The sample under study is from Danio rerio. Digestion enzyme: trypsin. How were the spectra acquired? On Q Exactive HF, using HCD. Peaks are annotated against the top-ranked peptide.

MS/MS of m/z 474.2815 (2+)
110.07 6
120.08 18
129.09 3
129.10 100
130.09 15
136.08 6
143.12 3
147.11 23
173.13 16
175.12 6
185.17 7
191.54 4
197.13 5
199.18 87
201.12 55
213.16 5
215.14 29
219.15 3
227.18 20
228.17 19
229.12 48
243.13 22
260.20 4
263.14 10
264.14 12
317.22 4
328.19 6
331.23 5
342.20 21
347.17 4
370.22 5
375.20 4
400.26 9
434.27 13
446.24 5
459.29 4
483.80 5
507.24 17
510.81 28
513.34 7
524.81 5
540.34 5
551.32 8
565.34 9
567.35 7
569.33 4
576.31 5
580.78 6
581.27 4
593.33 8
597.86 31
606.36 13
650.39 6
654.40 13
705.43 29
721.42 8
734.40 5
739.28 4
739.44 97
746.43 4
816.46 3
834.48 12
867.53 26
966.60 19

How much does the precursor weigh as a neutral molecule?
Computed: 946.548 Da. Method: (m/z − 1.00728) × 2.

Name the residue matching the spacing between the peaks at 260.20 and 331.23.
The observed gap, 71.03, agrees with the residue mass of alanine (A), 71.04.

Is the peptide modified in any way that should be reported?
The answer is no.

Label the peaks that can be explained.
* 147.11 = y1
* 260.20 = y2
* 331.23 = y3
* 459.29 = y4
* 606.36 = y5
* 705.43 = y6
* 834.48 = y7
* 243.13 = b2
* 342.20 = b3
* 129.10 = y1-H2O
* 130.09 = y1-NH3
* 816.46 = y7-H2O
* 215.14 = a2
* 347.17 = FQA internal
* 375.20 = VFQ internal
* 446.24 = VFQA internal
* 120.08 = F immonium

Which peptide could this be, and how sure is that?
LEVFQALK
Assignment confidence: 99%

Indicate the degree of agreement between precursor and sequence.
The theoretical m/z is 474.2817, which gives an error of -0.3 ppm.